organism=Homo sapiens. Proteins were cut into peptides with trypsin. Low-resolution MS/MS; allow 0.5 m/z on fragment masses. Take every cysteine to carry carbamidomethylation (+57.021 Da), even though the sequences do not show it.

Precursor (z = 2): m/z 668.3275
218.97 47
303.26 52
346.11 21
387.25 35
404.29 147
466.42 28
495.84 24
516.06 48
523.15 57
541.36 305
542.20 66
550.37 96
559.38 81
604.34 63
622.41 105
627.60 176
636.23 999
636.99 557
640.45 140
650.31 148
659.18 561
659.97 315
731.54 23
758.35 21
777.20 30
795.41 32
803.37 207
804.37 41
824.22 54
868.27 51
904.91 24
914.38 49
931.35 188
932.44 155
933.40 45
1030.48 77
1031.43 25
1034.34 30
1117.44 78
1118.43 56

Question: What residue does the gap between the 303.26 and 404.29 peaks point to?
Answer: The two peaks differ by 101.03; this matches threonine (T), residue mass 101.05.

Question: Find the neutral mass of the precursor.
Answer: 1334.640 Da, found by subtracting 1.00728 from the m/z and multiplying the difference by 2.

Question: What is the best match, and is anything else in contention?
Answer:
#1 M[+15.9949]ASVQYVHTQR - almost certain

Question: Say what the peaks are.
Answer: 218.97 is b2 | 303.26 is y2 | 404.29 is y3 | 466.42 is y7²⁺ | 523.15 is y4-H2O | 541.36 is y4 | 542.20 is y4 isotope | 550.37 is y9-H2O²⁺ | 559.38 is y9²⁺ | 622.41 is y5-H2O | 640.45 is y5 | 659.18 is precursor-H2O²⁺ | 795.41 is b7 | 803.37 is y6 | 804.37 is y6 isotope | 931.35 is y7 | 1030.48 is y8 | 1031.43 is y8 isotope | 1117.44 is y9 | 1118.43 is y9 isotope